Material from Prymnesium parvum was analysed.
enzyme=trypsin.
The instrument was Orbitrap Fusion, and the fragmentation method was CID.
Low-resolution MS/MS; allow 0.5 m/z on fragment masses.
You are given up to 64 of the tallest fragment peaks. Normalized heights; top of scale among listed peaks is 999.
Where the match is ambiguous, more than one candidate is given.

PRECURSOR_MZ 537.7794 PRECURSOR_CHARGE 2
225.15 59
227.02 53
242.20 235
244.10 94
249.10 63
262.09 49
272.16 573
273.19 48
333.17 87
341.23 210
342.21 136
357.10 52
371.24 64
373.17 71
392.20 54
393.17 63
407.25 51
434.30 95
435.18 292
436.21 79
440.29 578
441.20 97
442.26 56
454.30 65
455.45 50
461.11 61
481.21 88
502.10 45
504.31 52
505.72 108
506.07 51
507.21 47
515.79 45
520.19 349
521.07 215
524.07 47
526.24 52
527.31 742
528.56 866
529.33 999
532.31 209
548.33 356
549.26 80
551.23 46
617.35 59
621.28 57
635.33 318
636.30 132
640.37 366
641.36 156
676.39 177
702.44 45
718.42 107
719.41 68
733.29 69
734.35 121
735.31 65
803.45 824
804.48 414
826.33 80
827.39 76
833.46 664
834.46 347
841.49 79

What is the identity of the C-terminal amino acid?
Arginine, i.e. R.

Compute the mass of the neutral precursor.
The expression (m/z − 1.00728) × 2 evaluates to 1073.544 Da.

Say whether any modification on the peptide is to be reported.
No, nothing to report.

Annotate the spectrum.
  440.29 y4
  527.31 y5
  640.37 y6
  803.45 y7
  435.18 b4
  548.33 b5
  635.33 b6
  617.35 b6-H2O
  244.10 a3
  407.25 a4
  272.16 y2 or b3
  528.56 precursor-H2O++
  436.21 b4 isotope
  441.20 y4 isotope
  549.26 b5 isotope
  636.30 b6 isotope
  641.36 y6 isotope
  804.48 y7 isotope

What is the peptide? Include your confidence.
DGVYLSPAPR
Probability correct: 99%

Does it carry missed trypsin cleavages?
Missed cleavages: none.

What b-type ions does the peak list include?
b4, b5 and b6.

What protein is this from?
Laccase (AB1Y20_003443, A0AB34JD17), residues 291 to 300.

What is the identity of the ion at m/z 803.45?
m/z 803.45 is due to y7, that is, the last 7 residues (YLSPAPR), charge 1+.